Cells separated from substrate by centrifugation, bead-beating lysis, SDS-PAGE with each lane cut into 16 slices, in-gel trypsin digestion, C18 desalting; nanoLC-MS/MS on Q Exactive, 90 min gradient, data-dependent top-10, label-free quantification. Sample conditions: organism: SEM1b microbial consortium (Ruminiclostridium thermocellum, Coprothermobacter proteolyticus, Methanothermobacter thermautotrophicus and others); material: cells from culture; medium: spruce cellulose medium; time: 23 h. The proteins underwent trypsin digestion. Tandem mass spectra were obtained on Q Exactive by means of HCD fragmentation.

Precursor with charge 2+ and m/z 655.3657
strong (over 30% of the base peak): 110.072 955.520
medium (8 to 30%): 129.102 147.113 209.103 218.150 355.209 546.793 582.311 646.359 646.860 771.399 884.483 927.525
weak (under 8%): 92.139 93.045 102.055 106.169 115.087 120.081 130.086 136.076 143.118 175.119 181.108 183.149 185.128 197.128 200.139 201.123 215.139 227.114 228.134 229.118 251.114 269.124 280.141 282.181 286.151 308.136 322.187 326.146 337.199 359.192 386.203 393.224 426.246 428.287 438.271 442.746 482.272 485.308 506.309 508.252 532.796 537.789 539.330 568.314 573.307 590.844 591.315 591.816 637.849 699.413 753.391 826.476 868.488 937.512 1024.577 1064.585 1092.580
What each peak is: 102.06 = a1; 110.07 = H immonium; 129.10 = y1-H2O; 130.09 = y1-NH3; 147.11 = y1; 181.11 = int. AH-CO; 185.13 = int. LA; 197.13 = int. TI-H2O; 200.14 = y2-H2O; 201.12 = y2-NH3; 209.10 = int. AH; 215.14 = int. TI; 218.15 = y2; 229.12 = int. ID; 269.12 = b2-NH3; 280.14 = int. AHA; 286.15 = b2; 322.19 = int. LAH; 326.15 = b3-NH3; 337.20 = y3-H2O; 355.21 = y3; 386.20 = b7^2+; 393.22 = int. LAHA; 426.25 = y4; 442.75 = b8^2+; 537.79 = b10-H2O^2+; 539.33 = y5; 546.79 = b10^2+; 573.31 = b11-H2O^2+; 582.31 = b11^2+; 590.84 = y11^2+; 646.36 = precursor-H2O^2+; 646.86 = precursor-H2O^2+ isotope; 753.39 = b7-H2O; 771.40 = b7; 868.49 = y8; 884.48 = b8; 927.53 = a9; 937.51 = b9-H2O; 955.52 = b9; 1024.58 = y10; 1064.59 = a10; 1092.58 = b10
Top hit: ERGVTIDLAHAK (0.99)
PTMs: none
Chemical formula: C56H96N18O18
Error: +1.4 ppm
Explained intensity: 88%
Organism: Methanothermobacter thermautotrophicus
Stretches of unproven order: G3-V4, T5-D7